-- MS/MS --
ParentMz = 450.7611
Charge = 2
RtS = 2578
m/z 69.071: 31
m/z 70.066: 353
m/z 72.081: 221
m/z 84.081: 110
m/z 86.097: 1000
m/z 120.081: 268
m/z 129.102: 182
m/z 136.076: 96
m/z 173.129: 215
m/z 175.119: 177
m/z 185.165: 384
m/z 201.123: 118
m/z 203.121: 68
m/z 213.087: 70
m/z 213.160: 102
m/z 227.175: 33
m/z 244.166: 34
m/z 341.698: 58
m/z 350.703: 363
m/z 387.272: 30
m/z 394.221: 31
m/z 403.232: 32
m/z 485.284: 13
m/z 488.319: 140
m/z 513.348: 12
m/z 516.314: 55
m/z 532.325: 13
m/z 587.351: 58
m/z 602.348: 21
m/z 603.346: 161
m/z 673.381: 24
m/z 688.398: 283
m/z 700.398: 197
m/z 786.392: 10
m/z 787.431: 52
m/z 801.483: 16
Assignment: ISPDTVLR
Certainty: high, 99%
Modified residues: none | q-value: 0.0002 | From protein: E3 ubiquitin-protein ligase RNF213 (Rnf213, E9Q555) | Location: 1520-1527 | Protein's organism: Mus musculus | Observed mass: 899.508 Da | Residues whose order the peaks leave open: V6-L7
Fragment matches:
70.066: imm P
72.081: imm V
86.097: imm L/I
173.129: a2
175.119: y1
201.123: b2
213.087: int PD
341.698: y6-H2O²⁺
350.703: y6²⁺
387.272: y3
394.221: y7²⁺
488.319: y4
603.346: y5
700.398: y6
787.431: y7
Apparently also in the isolation window: VITALVER (2+, m/z 450.78): b2 213.160, y3 403.232, y4 516.314, y5 587.351, y6 688.398, y7 801.483

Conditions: The origin of the sample is Mus musculus. Experimental condition: material: nuclear extract; extract: GFP-trap immunoprecipitate. The peptides result from digestion with trypsin. Acquisition details: instrument Q Exactive HF-X, fragmentation HCD.